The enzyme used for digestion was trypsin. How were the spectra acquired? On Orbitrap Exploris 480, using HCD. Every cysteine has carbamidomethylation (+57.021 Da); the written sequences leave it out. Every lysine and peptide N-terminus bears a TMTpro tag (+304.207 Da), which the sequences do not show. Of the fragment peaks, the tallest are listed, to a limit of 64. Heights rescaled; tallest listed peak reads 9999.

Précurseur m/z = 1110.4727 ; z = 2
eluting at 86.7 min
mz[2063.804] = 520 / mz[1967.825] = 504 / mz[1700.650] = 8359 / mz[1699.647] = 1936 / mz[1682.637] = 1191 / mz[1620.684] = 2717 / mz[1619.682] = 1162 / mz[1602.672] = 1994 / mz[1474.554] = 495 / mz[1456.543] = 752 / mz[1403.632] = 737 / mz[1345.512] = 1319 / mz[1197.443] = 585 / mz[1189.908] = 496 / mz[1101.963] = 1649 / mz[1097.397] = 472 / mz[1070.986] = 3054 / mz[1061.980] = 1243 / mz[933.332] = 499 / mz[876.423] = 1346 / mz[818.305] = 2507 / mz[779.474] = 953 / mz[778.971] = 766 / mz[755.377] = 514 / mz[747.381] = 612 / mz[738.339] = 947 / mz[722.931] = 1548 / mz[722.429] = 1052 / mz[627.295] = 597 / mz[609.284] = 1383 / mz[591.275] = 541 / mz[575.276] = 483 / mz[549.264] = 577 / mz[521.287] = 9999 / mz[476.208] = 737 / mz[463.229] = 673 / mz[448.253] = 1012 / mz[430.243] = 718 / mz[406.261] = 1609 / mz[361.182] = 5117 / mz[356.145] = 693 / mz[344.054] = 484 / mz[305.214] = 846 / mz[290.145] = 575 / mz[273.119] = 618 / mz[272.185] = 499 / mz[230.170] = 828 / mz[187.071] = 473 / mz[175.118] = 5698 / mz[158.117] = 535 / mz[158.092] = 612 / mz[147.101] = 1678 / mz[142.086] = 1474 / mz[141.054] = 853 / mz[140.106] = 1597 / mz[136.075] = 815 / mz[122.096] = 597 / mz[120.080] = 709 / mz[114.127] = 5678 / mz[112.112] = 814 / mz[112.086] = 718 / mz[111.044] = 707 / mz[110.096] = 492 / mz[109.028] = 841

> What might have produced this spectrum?
TDPEEFTYDY[Phospho]VDADR
Probability correct: 95%

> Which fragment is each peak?
112.086: imm R-NH3 | 120.080: imm F | 136.075: imm Y | 158.092: y1-NH3 | 175.118: y1 | 187.071: int. DA | 273.119: y2-NH3 | 290.145: y2 | 305.214: intact tag | 356.145: int. PEE | 361.182: y3 | 406.261: b1 | 476.208: y4 | 521.287: b2 | 575.276: y5 | 747.381: b4 | 818.305: y6 | 876.423: b5 | 933.332: y7 | 1101.963: precursor-NH3(2+) | 1197.443: y9 | 1699.647: y13